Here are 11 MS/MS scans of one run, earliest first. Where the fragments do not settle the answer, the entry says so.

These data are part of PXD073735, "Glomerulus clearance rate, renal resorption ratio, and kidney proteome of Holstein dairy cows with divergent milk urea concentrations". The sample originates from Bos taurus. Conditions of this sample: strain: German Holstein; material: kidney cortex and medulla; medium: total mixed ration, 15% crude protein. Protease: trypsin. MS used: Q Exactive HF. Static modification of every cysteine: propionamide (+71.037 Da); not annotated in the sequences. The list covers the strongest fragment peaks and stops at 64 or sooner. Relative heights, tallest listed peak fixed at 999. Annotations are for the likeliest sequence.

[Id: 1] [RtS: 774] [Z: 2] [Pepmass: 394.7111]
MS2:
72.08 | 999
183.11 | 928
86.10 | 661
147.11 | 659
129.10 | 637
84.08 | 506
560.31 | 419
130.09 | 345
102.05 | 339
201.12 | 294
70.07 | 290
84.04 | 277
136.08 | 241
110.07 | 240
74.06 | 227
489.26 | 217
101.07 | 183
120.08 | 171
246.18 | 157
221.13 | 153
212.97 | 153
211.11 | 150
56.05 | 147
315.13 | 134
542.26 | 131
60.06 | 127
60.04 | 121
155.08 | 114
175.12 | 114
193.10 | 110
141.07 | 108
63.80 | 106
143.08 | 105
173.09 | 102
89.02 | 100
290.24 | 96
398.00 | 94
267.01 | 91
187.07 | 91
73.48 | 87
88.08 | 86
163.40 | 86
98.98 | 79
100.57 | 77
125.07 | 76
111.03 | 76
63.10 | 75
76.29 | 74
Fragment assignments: no ion series assigned
What it could be: unidentified

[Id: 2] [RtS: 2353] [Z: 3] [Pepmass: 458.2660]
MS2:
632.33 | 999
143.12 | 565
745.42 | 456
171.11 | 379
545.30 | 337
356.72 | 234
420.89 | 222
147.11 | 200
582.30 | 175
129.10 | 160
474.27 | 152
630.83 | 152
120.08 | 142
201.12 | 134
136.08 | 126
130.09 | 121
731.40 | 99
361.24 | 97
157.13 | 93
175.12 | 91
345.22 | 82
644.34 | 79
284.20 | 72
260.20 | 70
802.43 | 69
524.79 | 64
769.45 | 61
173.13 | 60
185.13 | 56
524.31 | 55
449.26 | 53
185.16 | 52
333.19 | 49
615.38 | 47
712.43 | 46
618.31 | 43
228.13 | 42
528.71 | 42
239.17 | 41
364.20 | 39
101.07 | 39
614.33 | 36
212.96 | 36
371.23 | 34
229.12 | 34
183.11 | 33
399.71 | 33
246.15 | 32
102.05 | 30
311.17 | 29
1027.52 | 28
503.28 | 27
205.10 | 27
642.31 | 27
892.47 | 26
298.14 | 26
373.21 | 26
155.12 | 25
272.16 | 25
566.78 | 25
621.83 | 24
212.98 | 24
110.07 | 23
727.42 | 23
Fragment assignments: no ion series assigned
What it could be: no confident match

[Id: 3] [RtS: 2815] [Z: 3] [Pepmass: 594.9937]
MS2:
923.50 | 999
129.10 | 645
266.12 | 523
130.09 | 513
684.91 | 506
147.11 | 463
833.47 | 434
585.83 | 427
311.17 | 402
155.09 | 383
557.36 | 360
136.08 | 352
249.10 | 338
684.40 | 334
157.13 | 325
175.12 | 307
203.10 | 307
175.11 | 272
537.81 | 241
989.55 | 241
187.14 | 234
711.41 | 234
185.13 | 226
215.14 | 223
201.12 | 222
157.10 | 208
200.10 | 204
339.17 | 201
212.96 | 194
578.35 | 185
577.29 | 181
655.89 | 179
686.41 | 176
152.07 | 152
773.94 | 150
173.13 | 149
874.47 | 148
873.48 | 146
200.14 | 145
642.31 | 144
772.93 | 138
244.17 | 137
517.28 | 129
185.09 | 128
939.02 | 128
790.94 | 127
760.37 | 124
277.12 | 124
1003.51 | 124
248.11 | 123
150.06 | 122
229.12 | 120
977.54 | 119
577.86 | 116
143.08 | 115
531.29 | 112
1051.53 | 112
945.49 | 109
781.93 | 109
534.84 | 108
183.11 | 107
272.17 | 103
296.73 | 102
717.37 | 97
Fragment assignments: no ion series assigned
What it could be: unknown

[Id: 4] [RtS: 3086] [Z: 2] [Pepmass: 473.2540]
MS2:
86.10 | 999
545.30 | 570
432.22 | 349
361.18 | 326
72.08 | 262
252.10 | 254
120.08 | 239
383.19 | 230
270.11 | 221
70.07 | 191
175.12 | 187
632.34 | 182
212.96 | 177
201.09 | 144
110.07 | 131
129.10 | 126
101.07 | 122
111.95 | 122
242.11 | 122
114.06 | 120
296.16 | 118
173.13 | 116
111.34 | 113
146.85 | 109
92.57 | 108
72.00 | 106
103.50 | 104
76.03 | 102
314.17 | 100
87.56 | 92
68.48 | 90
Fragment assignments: 86.10 is L/I immonium, 114.06 is b1, 175.12 is y1, 201.09 is b2, 270.11 is b3-H2O, 361.18 is y3, 383.19 is b4-H2O, 432.22 is y4, 545.30 is y5
What it could be:
1) [Acetyl]-ASSLLAGER: medium, 80%
2) EALEAKER: very low, 10%

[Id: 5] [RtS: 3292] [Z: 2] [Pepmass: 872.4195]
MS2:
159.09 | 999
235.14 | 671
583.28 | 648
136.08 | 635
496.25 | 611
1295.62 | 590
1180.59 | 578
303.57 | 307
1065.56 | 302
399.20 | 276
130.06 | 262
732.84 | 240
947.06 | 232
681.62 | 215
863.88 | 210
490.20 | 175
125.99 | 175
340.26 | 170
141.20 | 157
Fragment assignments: no ion series assigned
What it could be: unknown

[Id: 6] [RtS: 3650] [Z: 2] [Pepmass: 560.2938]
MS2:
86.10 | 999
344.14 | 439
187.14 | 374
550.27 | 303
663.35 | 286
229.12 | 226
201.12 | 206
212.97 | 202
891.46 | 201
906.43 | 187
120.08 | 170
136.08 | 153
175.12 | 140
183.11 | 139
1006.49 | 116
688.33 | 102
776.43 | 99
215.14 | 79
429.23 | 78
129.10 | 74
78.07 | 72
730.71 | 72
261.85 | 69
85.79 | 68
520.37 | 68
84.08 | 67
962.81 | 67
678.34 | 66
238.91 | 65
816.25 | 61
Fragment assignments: no ion series assigned
What it could be: no reliable match

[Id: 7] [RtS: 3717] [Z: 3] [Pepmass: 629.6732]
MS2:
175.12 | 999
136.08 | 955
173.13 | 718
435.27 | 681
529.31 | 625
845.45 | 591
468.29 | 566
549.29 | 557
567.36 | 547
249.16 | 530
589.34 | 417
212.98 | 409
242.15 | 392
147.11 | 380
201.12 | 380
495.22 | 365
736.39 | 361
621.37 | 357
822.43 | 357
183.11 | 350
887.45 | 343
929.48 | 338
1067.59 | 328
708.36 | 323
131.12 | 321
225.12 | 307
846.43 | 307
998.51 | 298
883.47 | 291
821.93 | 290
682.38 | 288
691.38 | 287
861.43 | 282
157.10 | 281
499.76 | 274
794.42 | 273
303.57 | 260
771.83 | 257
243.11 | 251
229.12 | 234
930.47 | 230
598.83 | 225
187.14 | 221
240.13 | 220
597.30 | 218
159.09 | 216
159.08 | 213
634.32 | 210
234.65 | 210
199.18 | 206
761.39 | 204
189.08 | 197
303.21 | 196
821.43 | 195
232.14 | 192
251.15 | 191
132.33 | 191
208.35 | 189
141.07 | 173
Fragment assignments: 136.08 is Y immonium, 175.12 is y1, 234.65 is y4 2+, 251.15 is b2, 435.27 is b4, 468.29 is y4, 495.22 is int PGPQD, 567.36 is y5, 589.34 is b6, 682.38 is y6, 845.45 is y7, 929.48 is b9
What it could be:
1) HLLAPGPQDIYDVPPVR: high, 98%
Modifications: none | Theoretical neutral mass: 1886.0050 Da | Matched intensity: 30% | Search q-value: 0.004 | Residues whose order the peaks leave open: H1-L2, L3-A4, P5-G6, P7-D9, P14-V16

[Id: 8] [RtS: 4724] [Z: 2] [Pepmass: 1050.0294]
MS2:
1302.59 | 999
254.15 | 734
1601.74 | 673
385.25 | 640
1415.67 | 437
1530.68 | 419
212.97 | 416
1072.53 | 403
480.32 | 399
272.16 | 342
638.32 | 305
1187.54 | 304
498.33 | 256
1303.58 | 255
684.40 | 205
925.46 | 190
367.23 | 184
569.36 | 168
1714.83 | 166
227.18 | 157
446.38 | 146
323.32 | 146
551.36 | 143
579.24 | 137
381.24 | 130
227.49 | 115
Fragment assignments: no ion series assigned
What it could be: unidentified
Part of the spectrum fits: ATVLLADINDFSTVNDVYK (2+), giving 272.16 is b3, 385.25 is b4, 569.36 is b6, 638.32 is y5, 925.46 is y8, 1072.53 is y9

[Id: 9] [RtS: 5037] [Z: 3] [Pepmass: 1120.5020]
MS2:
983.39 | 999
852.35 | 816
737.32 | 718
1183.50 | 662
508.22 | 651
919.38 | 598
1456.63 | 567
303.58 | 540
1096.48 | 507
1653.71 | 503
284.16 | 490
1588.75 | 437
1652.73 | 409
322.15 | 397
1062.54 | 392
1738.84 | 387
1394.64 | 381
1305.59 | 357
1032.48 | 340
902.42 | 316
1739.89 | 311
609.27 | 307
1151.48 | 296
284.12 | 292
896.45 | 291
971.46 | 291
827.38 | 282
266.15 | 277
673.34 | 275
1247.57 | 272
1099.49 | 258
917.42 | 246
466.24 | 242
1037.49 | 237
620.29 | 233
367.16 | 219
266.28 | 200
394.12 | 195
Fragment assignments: no ion series assigned
What it could be: unidentified

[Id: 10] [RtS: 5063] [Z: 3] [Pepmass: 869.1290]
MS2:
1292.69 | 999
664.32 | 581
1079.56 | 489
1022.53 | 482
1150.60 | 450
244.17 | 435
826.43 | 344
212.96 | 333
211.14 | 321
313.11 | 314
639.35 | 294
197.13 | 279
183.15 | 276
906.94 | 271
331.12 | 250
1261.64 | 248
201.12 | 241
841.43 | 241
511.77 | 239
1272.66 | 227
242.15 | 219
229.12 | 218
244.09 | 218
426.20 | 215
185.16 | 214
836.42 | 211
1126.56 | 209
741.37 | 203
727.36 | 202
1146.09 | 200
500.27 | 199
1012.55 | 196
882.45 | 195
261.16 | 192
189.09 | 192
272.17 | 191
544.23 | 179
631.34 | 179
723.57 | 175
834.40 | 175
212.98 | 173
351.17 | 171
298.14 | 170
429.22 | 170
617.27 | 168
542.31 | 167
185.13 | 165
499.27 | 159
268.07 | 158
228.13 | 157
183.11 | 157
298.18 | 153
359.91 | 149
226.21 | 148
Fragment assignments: 244.17 is y2, 298.14 is b3-H2O, 511.77 is y9 2+, 639.35 is int PLLWE, 727.36 is y6, 826.43 is y7, 882.45 is y16-NH3 2+, 1022.53 is y9, 1079.56 is y10, 1150.60 is y11, 1261.64 is y12-NH3
What it could be:
1) VSEPLLWELFLQAGPVVNTHMPK: fairly high, 90%
Modifications: none | Theoretical neutral mass: 2604.3774 Da | Matched intensity: 26% | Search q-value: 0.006 | Residues whose order the peaks leave open: V1-Q12, P15-V16, N18-M21, P22-K23

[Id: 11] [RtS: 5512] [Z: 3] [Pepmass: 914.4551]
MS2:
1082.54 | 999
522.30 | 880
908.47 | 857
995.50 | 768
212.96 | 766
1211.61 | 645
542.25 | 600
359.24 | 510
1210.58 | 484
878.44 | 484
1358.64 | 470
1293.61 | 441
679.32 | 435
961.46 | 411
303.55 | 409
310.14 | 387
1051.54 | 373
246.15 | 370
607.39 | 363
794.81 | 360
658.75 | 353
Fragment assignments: no ion series assigned
What it could be: not identified